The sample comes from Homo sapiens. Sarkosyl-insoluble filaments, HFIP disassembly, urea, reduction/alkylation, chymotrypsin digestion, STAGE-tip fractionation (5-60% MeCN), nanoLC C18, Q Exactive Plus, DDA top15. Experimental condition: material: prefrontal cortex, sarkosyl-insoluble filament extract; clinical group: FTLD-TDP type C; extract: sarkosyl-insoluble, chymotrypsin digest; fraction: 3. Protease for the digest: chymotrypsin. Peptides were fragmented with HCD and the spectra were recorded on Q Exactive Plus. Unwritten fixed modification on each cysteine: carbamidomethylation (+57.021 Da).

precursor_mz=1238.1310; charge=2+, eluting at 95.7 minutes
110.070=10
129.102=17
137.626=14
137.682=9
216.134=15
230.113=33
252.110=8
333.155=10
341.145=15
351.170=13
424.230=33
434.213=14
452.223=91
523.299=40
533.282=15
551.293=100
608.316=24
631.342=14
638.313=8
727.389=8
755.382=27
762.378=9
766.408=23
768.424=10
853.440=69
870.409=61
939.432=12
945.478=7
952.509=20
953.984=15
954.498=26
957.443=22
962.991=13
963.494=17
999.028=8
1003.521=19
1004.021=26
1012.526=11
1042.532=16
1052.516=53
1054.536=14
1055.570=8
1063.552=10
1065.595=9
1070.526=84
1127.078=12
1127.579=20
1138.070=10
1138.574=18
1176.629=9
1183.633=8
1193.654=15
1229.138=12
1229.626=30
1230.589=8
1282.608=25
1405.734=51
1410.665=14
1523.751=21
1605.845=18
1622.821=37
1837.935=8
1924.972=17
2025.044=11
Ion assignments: 110.070 immonium H | 216.134 int SK | 230.113 int TQ | 252.110 int GGH | 333.155 y3-H2O | 341.145 int PDQ | 351.170 y3 | 424.230 a5 | 434.213 b5-H2O | 452.223 b5 | 523.299 a6 | 533.282 b6-H2O | 551.293 b6 | 608.316 b7 | 638.313 y6 | 727.389 a8 | 755.382 b8 | 762.378 b15(2+) | 766.408 y7 | 853.440 y8 | 870.409 b9 | 939.432 b10-H2O | 952.509 y9 | 953.984 b19-H2O(2+) | 957.443 b10 | 962.991 b19(2+) | 963.494 b19(2+) iso1 | 1003.521 b20-H2O(2+) | 1004.021 b20-NH3(2+) | 1012.526 b20(2+) | 1042.532 a11 | 1052.516 b11-H2O | 1054.536 b21-NH3(2+) | 1065.595 y10 | 1070.526 b11 | 1127.078 b22(2+) | 1127.579 b22(2+) iso1 | 1138.070 y22(2+) | 1138.574 y22(2+) iso1 | 1176.629 y11-NH3 | 1193.654 y11 | 1229.626 precursor-NH3(2+) | 1282.608 b13 | 1405.734 y13 | 1410.665 b14 | 1523.751 b15 | 1605.845 y15 | 1622.821 b16 | 1837.935 b18 | 1924.972 b19
Proposed peptide: SLGGHVGFDSLPDQLVSKSVTQGF
Estimated confidence: very strong, 99%
Calculated mass: 2474.2442 Da | Precursor error: +1.3 ppm | Share of listed intensity explained: 88% | Backbone bonds with an ion: 18 of 23 | From protein: Septin-8 (SEPTIN8, Q92599) | Protein positions: 20-43 | Protein's organism: Homo sapiens | Measured neutral mass: 2474.247 Da | Stretches of unproven order: S1-L2, G3-H5, P12-D13, G23-F24